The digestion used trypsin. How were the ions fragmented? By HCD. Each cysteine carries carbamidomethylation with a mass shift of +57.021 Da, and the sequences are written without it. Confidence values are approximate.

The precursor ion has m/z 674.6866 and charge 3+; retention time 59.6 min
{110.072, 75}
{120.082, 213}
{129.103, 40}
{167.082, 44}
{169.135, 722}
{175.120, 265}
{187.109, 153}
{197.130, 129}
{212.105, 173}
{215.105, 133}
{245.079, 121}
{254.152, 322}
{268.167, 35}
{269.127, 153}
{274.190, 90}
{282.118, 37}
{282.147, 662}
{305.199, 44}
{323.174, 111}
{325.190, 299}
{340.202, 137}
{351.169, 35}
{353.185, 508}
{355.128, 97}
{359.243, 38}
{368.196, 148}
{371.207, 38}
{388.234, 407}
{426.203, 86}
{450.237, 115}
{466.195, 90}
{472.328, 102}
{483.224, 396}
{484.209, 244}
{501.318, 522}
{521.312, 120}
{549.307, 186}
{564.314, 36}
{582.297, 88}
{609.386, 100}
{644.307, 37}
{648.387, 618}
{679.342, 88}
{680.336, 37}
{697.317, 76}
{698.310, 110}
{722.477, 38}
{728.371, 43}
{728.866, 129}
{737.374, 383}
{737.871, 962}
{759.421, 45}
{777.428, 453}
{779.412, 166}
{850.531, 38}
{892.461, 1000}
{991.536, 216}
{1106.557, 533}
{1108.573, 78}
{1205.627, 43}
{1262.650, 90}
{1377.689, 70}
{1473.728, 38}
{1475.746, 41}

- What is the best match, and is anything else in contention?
  [Gln->pyro-Glu]-QGLAPVPNGVDVDEFINVR
Estimated confidence: 0.99

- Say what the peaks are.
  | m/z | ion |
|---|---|
| 120.082 | F immonium |
| 169.135 | int PV-CO |
| 175.120 | y1 |
| 187.109 | int VD-CO |
| 197.130 | int PV |
| 212.105 | int PN |
| 215.105 | int VD |
| 245.079 | int DE |
| 254.152 | a3 |
| 268.167 | int APV |
| 269.127 | int PNG |
| 274.190 | y2 |
| 282.147 | b3 |
| 325.190 | a4 |
| 353.185 | b4 |
| 368.196 | int VPNG |
| 371.207 | y3-NH3 |
| 388.234 | y3 |
| 450.237 | b5 |
| 483.224 | int PNGVD |
| 501.318 | y4 |
| 521.312 | a6 |
| 549.307 | b6 |
| 564.314 | int PVPNGV |
| 582.297 | int PNGVDV |
| 648.387 | y5 |
| 680.336 | y12-NH3++ |
| 728.371 | y13-H2O++ |
| 728.866 | y13-NH3++ |
| 737.374 | y13++ |
| 759.421 | y6-H2O |
| 777.428 | y6 |
| 892.461 | y7 |
| 991.536 | y8 |
| 1106.557 | y9 |
| 1205.627 | y10 |
| 1262.650 | y11 |

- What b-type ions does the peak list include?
  b3, b4, b5 and b6.

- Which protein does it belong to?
  Cadherin-8 (CDH8, P55286), residues 710 to 728.

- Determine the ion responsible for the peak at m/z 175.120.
  That peak, m/z 175.120, is y1: the last residue (R), charge 1+.

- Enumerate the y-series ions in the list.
  y1, y2, y3, y4, y5, y6, y7, y8, y9, y10, y11 and y13.